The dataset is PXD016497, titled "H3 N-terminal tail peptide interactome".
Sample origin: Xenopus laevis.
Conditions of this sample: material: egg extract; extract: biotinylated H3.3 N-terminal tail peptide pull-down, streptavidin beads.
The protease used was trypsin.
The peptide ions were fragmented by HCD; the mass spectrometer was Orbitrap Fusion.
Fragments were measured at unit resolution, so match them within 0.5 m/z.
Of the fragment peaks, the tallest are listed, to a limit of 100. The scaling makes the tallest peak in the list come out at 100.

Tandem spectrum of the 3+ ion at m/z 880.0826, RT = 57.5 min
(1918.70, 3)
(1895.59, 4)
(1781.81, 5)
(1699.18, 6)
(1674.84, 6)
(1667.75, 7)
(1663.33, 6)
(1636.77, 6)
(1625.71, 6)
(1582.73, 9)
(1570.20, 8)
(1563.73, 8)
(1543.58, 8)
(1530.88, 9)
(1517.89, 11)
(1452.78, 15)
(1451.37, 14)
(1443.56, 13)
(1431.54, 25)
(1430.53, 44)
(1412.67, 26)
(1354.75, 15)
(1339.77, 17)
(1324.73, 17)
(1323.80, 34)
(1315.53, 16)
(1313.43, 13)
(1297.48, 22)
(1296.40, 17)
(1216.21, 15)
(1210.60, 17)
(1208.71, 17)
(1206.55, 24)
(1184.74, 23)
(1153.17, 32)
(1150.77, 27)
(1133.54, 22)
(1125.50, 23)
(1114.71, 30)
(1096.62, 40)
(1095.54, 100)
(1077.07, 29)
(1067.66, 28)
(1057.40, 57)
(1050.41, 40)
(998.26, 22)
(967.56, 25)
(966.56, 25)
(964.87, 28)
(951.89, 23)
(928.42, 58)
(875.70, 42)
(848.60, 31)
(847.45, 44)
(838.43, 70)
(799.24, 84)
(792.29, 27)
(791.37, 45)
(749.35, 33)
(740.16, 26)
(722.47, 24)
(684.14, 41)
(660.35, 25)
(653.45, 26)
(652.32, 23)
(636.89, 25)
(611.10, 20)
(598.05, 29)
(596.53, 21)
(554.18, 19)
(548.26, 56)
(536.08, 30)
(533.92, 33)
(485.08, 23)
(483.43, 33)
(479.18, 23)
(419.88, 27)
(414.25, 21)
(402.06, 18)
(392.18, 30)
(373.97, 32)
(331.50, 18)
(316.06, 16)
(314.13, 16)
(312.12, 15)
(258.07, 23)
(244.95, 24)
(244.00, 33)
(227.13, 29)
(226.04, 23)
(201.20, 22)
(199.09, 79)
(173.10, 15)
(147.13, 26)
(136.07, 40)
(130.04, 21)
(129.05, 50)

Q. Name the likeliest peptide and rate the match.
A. LLVRGLGEQELDEEEEDYESSAK
Confidence: 0.99
Alternative assignments: none in contention

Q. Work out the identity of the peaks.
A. y1-18 129.05, imm Y 136.07, y1 147.13, a2 199.09, b2 227.13, y4 392.18, b8^2 419.88, b10^2 548.26, b6 652.32, b12-18^2 653.45, y6 684.14, b14^2 791.37, y7 799.24, b8 838.43, y8 928.42, b9 966.56, y18^2 1050.41, y9 1057.40, b10 1095.54, b10 13C 1096.62, y21^2 1206.55, b11 1208.71, y11-18 1297.48, y11 1315.53, b12 1323.80, b12 13C 1324.73, y12 1430.53, y12 13C 1431.54, b13 1452.78, y13 1543.58, b14-18 1563.73

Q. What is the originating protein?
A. Leucyl-cystinyl aminopeptidase (lnpep.L, Q5U5D5), residues 52 to 74; number of other genes with the same peptide: 1.

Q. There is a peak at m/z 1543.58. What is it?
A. The annotation at m/z 1543.58 is y13, which stands for the last 13 residues (LDEEEEDYESSAK), charge 1+.